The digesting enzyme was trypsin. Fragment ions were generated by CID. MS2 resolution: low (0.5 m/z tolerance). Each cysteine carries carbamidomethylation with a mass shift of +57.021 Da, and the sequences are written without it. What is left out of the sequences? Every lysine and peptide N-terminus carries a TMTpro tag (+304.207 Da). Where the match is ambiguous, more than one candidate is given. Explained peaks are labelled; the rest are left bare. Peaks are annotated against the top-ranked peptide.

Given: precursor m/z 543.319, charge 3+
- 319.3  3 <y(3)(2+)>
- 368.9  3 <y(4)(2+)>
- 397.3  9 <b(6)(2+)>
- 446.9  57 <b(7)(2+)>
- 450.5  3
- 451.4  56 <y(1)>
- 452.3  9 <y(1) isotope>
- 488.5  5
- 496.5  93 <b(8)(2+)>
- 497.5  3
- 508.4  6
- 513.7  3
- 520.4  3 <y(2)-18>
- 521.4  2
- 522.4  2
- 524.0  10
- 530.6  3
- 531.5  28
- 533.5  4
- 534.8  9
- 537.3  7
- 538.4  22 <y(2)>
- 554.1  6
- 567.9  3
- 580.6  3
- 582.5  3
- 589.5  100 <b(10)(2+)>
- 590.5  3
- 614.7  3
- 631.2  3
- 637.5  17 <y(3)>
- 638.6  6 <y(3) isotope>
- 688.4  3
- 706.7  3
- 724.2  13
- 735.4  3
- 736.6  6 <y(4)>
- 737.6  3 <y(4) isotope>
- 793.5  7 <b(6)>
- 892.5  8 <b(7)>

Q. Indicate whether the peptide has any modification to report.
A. Negative.

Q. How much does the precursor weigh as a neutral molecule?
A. 1626.935 Da, where the mass equals 3 times (m/z − 1.00728).

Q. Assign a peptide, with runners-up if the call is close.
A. GGGDMAVVVSK [fairly high, 95%]